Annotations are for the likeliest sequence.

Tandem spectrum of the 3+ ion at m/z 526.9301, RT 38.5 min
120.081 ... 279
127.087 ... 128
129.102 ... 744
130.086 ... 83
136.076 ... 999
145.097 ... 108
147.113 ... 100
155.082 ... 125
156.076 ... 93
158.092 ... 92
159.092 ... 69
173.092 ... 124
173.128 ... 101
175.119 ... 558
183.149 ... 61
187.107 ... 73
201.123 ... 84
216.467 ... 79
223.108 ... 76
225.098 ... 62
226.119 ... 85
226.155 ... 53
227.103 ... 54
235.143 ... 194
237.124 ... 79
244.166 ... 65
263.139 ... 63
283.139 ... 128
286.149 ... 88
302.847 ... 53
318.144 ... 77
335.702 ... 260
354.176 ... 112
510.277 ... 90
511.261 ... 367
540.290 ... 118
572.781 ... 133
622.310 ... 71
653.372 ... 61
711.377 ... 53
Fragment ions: Y immonium 136.076, a2 145.097, b2-H2O 155.082, y1-NH3 158.092, b2 173.092, y1 175.119, internal YV-CO 235.143, internal YV 263.139, y2-H2O 286.149, b3-H2O 318.144, y5++ 335.702, y4-NH3 540.290, y9++ 572.781, y10++ 622.310, y5-NH3 653.372
Putative peptide: ATYVEETDLPRER [90%]
Monoisotopic mass: 1577.7686 Da
Matched intensity: 49%
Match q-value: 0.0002
Observed mass: 1577.768 Da

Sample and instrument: Sample conditions: material: conidial surface peptides (trypsin shaving); medium: potato dextrose agar. The digestion used trypsin. The data come from Q Exactive HF.